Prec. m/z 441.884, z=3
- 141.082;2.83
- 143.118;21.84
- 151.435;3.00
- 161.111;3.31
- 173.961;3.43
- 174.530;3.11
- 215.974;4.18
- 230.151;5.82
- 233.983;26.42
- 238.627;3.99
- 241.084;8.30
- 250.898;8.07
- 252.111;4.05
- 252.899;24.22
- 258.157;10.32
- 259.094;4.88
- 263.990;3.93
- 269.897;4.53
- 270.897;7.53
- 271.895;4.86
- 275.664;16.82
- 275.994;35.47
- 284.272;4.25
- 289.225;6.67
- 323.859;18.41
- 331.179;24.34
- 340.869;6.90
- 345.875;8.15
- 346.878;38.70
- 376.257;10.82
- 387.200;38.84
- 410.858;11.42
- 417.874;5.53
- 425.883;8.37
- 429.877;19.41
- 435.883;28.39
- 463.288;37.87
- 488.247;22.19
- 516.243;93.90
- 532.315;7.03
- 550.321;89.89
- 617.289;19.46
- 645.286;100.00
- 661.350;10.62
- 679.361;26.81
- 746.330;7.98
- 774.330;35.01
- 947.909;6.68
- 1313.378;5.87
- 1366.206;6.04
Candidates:
  RTEEEESSSK(+14.02)K, 0.50
  RTEEEESSSKK(+14.02), 0.40
Localization is not certain.
Ion assignments, assuming the first: int(SK(+14.02)) 230.151, int(EE-H2O) 241.084, b(2) 258.157, int(EE) 259.094, y(5)++ 275.664, y(2) 289.225, y(6)-H2O++ 331.179, y(3) 376.257, b(3) 387.200, precursor-H2O+++ 435.883, y(4) 463.288, a(4) 488.247, b(4) 516.243, y(5)-H2O 532.315, y(5) 550.321, a(5) 617.289, b(5) 645.286, y(6)-H2O 661.350, y(6) 679.361, a(6) 746.330, b(6) 774.330

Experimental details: The biological material was derived from Arabidopsis thaliana. Protease used: trypsin.